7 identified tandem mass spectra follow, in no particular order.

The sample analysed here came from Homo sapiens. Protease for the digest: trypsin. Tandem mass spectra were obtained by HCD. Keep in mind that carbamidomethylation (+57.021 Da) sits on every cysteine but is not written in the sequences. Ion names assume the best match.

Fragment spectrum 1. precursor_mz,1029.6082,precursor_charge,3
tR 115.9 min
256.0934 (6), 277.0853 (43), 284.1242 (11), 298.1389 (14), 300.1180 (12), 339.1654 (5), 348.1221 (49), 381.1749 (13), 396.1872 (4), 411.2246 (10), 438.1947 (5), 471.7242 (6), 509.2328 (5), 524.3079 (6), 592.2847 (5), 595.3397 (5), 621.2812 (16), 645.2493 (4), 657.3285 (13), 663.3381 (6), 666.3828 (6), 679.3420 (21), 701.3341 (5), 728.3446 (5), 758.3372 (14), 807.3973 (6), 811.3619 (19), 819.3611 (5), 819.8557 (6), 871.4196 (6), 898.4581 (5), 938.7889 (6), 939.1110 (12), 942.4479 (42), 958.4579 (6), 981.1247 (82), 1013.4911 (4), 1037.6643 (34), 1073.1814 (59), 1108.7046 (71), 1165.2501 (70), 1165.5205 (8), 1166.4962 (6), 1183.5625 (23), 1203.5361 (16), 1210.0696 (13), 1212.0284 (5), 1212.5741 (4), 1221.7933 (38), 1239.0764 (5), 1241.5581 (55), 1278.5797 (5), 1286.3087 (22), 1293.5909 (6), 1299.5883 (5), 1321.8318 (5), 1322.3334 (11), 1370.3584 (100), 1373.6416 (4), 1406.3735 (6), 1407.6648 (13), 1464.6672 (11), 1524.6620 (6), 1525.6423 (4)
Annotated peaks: b2 (277.0853); b3-CH4SO (284.1242); internal EAP (298.1389); b3 (348.1221); b4-CH4SO (381.1749); internal PAEL (411.2246); internal PAELL (524.3079); b6 (645.2493); b7 (758.3372); b8 (871.4196); b9 (942.4479); y18++ (981.1247); b10 (1013.4911); y19++ (1037.6643); y20++ (1073.1814); y21++ (1108.7046); y22++ (1165.2501); y23++ (1221.7933); y24++ (1286.3087); y25++ (1321.8318); y25++ isotope (1322.3334); y26++ (1370.3584)
ID: M(ox)EAPAELLAALPALATALALLLAWLLVRR (0.90)
Formula: C144H244N36O36S
Theoretical neutral mass: 3085.8090 Da
Precursor error: -2.0 ppm
Intensity explained: 65%
Organism: Homo sapiens

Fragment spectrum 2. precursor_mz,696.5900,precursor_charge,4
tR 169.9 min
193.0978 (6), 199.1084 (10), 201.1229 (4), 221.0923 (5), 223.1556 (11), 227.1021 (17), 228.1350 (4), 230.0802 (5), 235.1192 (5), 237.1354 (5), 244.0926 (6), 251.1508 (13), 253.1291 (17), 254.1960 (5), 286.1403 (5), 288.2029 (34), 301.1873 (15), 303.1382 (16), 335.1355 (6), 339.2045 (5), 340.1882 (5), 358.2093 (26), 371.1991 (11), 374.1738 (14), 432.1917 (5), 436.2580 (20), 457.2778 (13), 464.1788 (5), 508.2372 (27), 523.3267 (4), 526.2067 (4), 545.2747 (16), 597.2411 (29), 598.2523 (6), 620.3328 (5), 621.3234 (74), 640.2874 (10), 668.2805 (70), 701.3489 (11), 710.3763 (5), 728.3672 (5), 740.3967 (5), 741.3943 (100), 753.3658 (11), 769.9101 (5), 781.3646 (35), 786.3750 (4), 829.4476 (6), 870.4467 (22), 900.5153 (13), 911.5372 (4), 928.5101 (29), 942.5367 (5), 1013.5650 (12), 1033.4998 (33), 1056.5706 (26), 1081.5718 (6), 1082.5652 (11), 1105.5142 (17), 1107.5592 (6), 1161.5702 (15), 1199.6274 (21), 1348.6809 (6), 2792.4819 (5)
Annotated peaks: a2 (223.1556); b2 (251.1508); y3 (301.1873); internal YGN (335.1355); internal PEI (340.1882); y4 (358.2093); y5 (457.2778); internal YGNE (464.1788); b4 (526.2067); b5 (597.2411); a6 (640.2874); b6 (668.2805); y7 (701.3489); y15++ (769.9101); b7 (781.3646); y8 (829.4476); y9 (942.5367); y10 (1013.5650); y12 (1199.6274)
ID: HIDCAAIYGNEPEIGEALKEDVGPGK as its M+1 isotope (0.90)
Formula: C120H188N32O42S
Theoretical neutral mass: 2781.3280 Da
Intensity explained: 32%
Organism: Homo sapiens

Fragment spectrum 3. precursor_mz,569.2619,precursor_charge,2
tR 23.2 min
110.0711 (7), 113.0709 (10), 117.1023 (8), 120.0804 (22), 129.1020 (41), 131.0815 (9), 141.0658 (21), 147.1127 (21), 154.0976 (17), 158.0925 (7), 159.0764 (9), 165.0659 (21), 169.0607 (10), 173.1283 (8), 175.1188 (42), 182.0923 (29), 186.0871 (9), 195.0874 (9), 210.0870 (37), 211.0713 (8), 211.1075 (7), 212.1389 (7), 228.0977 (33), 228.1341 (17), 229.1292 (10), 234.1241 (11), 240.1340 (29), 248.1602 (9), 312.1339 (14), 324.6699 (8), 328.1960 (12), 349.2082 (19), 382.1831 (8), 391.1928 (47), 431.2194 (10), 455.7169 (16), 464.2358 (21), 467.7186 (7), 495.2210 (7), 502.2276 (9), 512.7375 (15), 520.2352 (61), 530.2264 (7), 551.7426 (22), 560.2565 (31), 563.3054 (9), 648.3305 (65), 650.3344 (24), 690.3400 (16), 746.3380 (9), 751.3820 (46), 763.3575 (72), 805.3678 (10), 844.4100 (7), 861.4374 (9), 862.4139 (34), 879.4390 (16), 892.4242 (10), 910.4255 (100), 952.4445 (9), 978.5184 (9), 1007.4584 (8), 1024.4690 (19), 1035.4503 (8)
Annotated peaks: immonium F (120.0804); y1-NH3 (158.0925); y1 (175.1188); b2-H2O (210.0870); b2-NH3 (211.0713); b2 (228.0977); y5++ (324.6699); y6++ (382.1831); y3 (391.1928); y7++ (455.7169); y4-H2O (502.2276); y8++ (512.7375); y4 (520.2352); precursor-H2O++ (560.2565); y5 (648.3305); y6-NH3 (746.3380); y6 (763.3575); y7 (910.4255); y8 (1024.4690)
ID: (ac)-ANFDKESER (0.99)
Formula: C47H72N14O19
Theoretical neutral mass: 1136.5098 Da
Precursor error: -0.5 ppm
Intensity explained: 48%
Organism: Homo sapiens
Probable second peptide in the scan: GTVQTSVDTTK [z=2] - y1 (147.1127); b2 (159.0764); y2 (248.1602); y3 (349.2082); y4 (464.2358); y5 (563.3054); y6 (650.3344); y7 (751.3820); y8 (879.4390)

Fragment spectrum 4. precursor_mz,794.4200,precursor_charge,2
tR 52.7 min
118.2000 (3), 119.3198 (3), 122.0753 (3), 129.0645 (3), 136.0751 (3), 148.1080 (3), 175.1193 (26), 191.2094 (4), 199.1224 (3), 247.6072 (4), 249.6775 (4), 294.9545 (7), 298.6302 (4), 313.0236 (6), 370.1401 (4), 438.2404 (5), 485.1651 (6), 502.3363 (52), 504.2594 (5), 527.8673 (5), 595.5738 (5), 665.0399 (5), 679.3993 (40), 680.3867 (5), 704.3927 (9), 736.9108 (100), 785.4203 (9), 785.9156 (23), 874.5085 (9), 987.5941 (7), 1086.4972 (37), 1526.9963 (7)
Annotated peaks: y1 (175.1193); b3-NH3 (370.1401); b4-NH3 (485.1651); y4 (502.3363); y12++ (679.3993); y6 (704.3927); y13++ (736.9108); precursor-H2O++ (785.4203); precursor-NH3++ (785.9156); y8 (874.5085); y9 (987.5941); b10 (1086.4972)
ID: N(deam)DRDVLGISDTLIR (0.90)
Formula: C66H114N20O25
Theoretical neutral mass: 1586.8264 Da
Precursor error: -0.6 ppm
Intensity explained: 79%
Organism: Homo sapiens

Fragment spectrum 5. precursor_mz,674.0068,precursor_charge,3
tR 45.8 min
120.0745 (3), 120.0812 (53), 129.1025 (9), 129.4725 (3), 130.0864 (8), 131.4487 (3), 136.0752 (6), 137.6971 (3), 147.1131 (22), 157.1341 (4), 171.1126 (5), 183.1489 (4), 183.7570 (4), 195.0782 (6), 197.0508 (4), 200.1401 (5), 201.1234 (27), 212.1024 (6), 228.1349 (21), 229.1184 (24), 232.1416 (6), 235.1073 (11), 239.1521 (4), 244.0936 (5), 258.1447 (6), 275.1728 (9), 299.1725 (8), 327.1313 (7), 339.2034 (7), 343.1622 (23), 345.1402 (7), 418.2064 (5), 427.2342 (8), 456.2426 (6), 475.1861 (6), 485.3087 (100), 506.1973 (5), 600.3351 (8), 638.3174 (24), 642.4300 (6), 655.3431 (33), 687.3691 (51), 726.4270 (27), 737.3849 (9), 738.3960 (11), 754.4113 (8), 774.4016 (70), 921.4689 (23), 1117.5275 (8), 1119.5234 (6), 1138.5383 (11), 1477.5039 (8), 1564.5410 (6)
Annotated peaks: immonium F (120.0812); y1-H2O (129.1025); y1-NH3 (130.0864); y1 (147.1131); internal AV (171.1126); internal NL-CO (200.1401); a2 (201.1234); internal NL (228.1349); b2 (229.1184); internal FS (235.1073); internal EN (244.0936); y2-NH3 (258.1447); y2 (275.1728); internal QAV (299.1725); internal QTD-H2O (327.1313); internal PLQ (339.2034); b3 (343.1622); internal QTD (345.1402); internal NLQA (427.2342); b4 (456.2426); y4 (485.3087); y5 (600.3351); b6-NH3 (638.3174); b6 (655.3431); y6 (687.3691); b7-NH3 (737.3849); b7 (754.4113); y7 (774.4016); y8 (921.4689)
ID: VENLQAVQTDFSSDPLQK as its M+1 isotope (0.90)
Formula: C87H139N23O32
Theoretical neutral mass: 2017.9956 Da
Intensity explained: 79%
Organism: Homo sapiens

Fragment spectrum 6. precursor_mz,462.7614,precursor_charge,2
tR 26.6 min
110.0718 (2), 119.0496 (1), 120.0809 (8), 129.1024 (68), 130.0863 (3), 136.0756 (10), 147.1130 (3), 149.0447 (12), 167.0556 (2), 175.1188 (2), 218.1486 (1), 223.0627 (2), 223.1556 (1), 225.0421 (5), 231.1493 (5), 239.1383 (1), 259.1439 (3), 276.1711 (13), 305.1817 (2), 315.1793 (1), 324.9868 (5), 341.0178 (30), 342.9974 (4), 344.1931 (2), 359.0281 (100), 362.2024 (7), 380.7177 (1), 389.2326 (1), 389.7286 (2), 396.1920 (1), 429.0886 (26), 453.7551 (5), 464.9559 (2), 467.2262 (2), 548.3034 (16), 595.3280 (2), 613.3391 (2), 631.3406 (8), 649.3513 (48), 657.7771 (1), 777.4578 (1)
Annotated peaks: immonium F (120.0809); y1-H2O (129.1024); y1-NH3 (130.0863); y1 (147.1130); y2 (218.1486); b2-NH3 (259.1439); b2 (276.1711); y3 (305.1817); y4-H2O (344.1931); y4 (362.2024); y8-NH3++ (380.7177); y8++ (389.2326); precursor-H2O++ (453.7551); y6 (548.3034); y7-H2O (631.3406); y7 (649.3513)
ID: FKTSVGSAK (0.99)
Formula: C41H69N11O13
Theoretical neutral mass: 923.5076 Da
Precursor error: +0.7 ppm
Intensity explained: 46%
Organism: Homo sapiens

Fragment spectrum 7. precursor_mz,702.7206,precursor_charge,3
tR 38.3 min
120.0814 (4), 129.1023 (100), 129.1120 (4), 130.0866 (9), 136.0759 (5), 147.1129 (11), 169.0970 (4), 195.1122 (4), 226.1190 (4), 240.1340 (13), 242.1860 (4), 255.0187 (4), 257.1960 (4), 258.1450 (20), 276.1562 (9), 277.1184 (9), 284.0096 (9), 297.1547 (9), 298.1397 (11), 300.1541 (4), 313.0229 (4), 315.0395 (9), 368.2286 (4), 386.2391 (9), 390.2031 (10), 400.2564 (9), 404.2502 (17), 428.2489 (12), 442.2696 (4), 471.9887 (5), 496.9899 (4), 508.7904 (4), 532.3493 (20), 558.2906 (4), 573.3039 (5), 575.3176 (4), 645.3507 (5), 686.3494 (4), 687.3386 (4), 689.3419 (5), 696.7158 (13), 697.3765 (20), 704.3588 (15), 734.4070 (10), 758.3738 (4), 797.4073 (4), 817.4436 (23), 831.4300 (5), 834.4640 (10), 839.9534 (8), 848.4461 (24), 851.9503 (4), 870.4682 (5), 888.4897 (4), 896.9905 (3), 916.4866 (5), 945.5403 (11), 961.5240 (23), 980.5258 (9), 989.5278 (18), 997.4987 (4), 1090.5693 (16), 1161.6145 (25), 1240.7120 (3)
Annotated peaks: immonium F (120.0814); y1-H2O (129.1023); y1-NH3 (130.0866); y1 (147.1129); b2-NH3 (169.0970); internal LK (242.1860); internal KK (257.1960); y2-H2O (258.1450); y2 (276.1562); internal FE (277.1184); b3-H2O (297.1547); b3-NH3 (298.1397); internal GEI (300.1541); y3-H2O (386.2391); internal EIF (390.2031); a4 (400.2564); y3 (404.2502); b4 (428.2489); b9++ (508.7904); y4 (532.3493); b5-NH3 (558.2906); b10++ (573.3039); b5 (575.3176); y11++ (645.3507); b6-H2O (686.3494); b6-NH3 (687.3386); precursor-H2O+++ (696.7158); b6 (704.3588); y6 (734.4070); b7 (817.4436); y7-NH3 (831.4300); y14++ (839.9534); y7 (848.4461); b15++ (851.9503); b8 (945.5403); y8 (961.5240); b17++ (980.5258); y17++ (989.5278); y9 (1090.5693); y10 (1161.6145); b11-H2O (1240.7120)
ID: KGEIFELKAELNSDKKEK (0.99)
Formula: C93H156N24O31
Theoretical neutral mass: 2105.1368 Da
Precursor error: +1.5 ppm
Intensity explained: 79%
Organism: Homo sapiens